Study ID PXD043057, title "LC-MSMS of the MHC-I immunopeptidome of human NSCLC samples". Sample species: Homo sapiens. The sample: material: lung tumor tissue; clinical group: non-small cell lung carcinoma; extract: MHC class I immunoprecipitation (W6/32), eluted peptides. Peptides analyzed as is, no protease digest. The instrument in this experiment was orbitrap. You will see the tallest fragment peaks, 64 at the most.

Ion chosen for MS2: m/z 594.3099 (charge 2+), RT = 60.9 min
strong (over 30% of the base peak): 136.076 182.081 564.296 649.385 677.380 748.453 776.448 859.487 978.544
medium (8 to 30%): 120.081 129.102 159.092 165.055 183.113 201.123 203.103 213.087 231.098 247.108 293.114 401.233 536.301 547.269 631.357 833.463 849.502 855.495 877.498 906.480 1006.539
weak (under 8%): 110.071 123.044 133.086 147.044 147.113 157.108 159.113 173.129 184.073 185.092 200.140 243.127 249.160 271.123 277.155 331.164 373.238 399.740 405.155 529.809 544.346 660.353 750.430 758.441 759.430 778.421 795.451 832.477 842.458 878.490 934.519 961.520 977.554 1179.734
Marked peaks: 677.380: b(5) | 748.453: a(6) | 649.385: a(5) | 136.076: imm(Y) | 564.296: b(4) | 182.081: y(1) | 978.544: a(8) | 859.487: b(7)-H2O | 776.448: b(6) | 293.114: y(2)-H2O | 203.103: internal-TE-CO | 849.502: a(7) | 231.098: internal-TE | 877.498: b(7) | 536.301: a(4) | 1006.539: b(8) | 401.233: b(3) | 183.113: internal-VT-H2O | 201.123: internal-VT | 547.269: b(4)-NH3 | 213.087: internal-TE-H2O | 660.353: b(5)-NH3 | 373.238: a(3) | 173.129: internal-VT-CO | 758.441: b(6)-H2O | 271.123: b(2)-NH3 | 277.155: internal-IY | 249.160: internal-IY-CO
Suggested sequence: RMIYLVTEY
Probability: 0.99
Competing matches: none found
Modified residues: none
Bond coverage: 6 of 8
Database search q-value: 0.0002
Protein match: Serine/threonine-protein kinase SIK3 (SIK3, Q9Y2K2)
Protein's organism: Homo sapiens
Measured neutral mass: 1186.605 Da